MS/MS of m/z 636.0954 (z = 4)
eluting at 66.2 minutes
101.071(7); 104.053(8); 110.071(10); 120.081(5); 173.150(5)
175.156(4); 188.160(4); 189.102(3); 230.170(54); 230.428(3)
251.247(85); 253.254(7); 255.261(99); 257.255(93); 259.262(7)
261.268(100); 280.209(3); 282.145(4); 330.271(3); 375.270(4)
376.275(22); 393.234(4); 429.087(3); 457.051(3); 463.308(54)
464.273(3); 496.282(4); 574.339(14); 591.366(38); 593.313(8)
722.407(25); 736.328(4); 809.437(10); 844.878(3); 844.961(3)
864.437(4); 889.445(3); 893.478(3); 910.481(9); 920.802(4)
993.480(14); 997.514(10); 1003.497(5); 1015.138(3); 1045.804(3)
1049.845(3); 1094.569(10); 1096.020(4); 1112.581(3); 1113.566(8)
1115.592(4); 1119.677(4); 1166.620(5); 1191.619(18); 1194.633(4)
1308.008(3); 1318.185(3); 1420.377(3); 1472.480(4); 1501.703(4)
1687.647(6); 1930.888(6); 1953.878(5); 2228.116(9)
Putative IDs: {"(tmt)-YAERDEK(tmt)PPSTSMQSK(tmt)": "confident"}
Mods: a TMT 6/10/11-plex tag on the N-terminus, a TMT 6/10/11-plex tag on K7 and a TMT 6/10/11-plex tag on K16; Formula: C101[13C]12H184N25[15N]3O35S; Calculated monoisotopic mass: 2540.3513 Da; Precursor mass error: +0.5 ppm; Explained intensity: 36%; Bond coverage: 14 of 15; From protein: LIM domain-binding protein 3 (MGAL_10B062920, A0A8B6DNG4); Residues: 59-74; Taxon: Mytilus galloprovincialis; Observed mass: 2540.352 Da; Residues whose order the peaks leave open: R4-D5
Matched peaks: 101.071 (Imm-Q) | 104.053 (Imm-M) | 230.170 (cleaved tag) | 282.145 (int(PPS)) | 376.275 (y1) | 393.234 (b1) | 463.308 (y2) | 464.273 (b2) | 574.339 (y3-NH3) | 591.366 (y3) | 593.313 (b3) | 722.407 (y4) | 809.437 (y5) | 864.437 (b5) | 910.481 (y6) | 993.480 (b6) | 997.514 (y7) | 1094.569 (y8) | 1191.619 (y9)

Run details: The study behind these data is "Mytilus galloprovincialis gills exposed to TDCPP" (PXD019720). Biological source: Mytilus galloprovincialis. Recorded for this sample: run type: fraction series; material: gills; mixed conditions: control, solvent control (acetone) and TDCPP 10 µg/L at 7 and 28 days; extract: high pH reversed-phase peptide fraction; fraction: fraction 4. The enzyme used for digestion was trypsin. The instrument was LTQ Orbitrap Elite.